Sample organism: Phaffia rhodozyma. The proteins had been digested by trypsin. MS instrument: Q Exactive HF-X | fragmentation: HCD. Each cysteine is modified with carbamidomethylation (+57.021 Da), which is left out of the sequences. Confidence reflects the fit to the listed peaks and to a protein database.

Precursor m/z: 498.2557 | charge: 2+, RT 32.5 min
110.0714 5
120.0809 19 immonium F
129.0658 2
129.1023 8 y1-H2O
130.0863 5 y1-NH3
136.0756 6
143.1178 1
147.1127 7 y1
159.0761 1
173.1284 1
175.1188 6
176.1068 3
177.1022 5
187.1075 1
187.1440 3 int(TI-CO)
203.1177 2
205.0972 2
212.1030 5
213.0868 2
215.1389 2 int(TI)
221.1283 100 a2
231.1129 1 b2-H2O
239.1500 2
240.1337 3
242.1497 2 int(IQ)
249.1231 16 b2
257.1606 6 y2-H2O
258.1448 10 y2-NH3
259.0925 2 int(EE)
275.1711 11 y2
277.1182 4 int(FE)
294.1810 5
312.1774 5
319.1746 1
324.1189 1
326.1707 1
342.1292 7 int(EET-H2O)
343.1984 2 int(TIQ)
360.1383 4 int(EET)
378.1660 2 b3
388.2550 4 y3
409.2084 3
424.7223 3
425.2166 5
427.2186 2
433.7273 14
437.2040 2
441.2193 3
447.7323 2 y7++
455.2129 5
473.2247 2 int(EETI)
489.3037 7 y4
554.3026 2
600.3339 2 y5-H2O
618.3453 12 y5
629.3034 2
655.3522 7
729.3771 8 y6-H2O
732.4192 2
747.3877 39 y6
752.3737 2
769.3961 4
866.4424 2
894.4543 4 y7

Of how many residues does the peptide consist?
The peptide has 8 residues.

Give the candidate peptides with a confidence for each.
TFEETIQK, 99%